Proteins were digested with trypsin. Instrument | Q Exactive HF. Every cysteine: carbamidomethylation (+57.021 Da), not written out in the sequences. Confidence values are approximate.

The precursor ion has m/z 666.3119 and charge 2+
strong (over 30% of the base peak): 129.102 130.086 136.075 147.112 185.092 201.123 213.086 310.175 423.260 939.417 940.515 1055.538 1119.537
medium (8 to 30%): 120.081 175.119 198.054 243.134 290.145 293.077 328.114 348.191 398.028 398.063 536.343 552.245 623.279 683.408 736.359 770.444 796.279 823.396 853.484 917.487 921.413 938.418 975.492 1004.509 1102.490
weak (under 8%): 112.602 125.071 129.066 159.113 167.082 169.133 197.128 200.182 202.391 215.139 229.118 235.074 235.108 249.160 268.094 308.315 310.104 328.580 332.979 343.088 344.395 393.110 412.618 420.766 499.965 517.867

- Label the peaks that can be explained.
  y1 +K at 147.112 | y2 +Y at 310.175 | y3 +L at 423.260 | y4 +L at 536.343 | y5 +F at 683.408 | y6 +S at 770.444 | y8 +SM(+15.99) at 1004.509 | y9 +D at 1119.537 | b2 +DP at 213.086 | b3 +D at 328.114 | b7 at 796.279 | y1-H2O at 129.102 | y1-NH3 at 130.086 | y7-CH4SO at 853.484 | y8-CH4SO at 940.515 | y9-CH4SO at 1055.538 | b3-H2O at 310.104 | a2 at 185.092 | int SM(+15.99) at 235.074 | int SF at 235.108 | int SFL at 348.191 | imm. F at 120.081 | imm. Y at 136.075

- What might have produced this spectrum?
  {"DPDSM(+15.99)SFLLYK": "99%"}

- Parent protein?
  HATPase_c domain-containing protein (A0A5K4FAB9), residues 1794 to 1804; the same sequence is also encoded elsewhere (other genes: 1).

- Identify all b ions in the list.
  b2, b3 and b7.

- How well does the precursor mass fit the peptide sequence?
  The calculated m/z is 666.3130, so the error is -1.7 ppm.

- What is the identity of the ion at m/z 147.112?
  m/z 147.112 is y1: the last residue (K), charge 1+.